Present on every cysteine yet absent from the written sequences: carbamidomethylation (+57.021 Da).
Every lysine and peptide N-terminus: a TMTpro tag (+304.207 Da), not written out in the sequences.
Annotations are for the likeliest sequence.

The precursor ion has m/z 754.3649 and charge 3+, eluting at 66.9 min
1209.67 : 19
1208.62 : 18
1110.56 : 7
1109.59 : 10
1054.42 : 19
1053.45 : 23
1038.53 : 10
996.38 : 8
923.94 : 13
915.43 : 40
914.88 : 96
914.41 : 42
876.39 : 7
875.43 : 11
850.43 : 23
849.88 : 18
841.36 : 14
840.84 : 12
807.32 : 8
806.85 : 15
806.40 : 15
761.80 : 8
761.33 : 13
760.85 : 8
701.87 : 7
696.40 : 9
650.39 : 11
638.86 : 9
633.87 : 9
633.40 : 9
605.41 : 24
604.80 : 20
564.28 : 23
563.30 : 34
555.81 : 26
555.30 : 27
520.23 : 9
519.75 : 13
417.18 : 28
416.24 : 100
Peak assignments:
mz,ion
416.24,y4
417.18,y4 M+1
563.30,y5
604.80,b9++
650.39,y6
806.85,b13++
849.88,b14++ or y16++
875.43,b6
876.39,b6 M+1
914.41,b15-H2O++
923.94,b15++
996.38,y9
1038.53,b7
1053.45,y10
1054.42,y10 M+1
1109.59,b8
1110.56,b8 M+1
1208.62,b9
Top hit: TSAPDVYAVGDCASFPSGR, almost certain
Mods: only the fixed ones | Formula: C91[13C]7H150N24[15N]2O33S | Precursor mass error: -1.2 ppm | Intensity explained: 48% | From protein: Ferredoxin reductase (KY5_2089c, A0A291Q6J7) | Taxon: Streptomyces formicae | Order taken from the database: T1-V6, D11-A13, P16-R19

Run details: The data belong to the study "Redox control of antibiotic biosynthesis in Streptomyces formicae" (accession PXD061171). Source organism: Streptomyces formicae. Conditions of this sample: material: whole-cell biomass; medium: SFM agar; time: 5 days growth. The peptides come from proteins digested with trypsin. Recorded with CID fragmentation (instrument: Orbitrap Eclipse). Fragment m/z values are accurate only to about 0.5.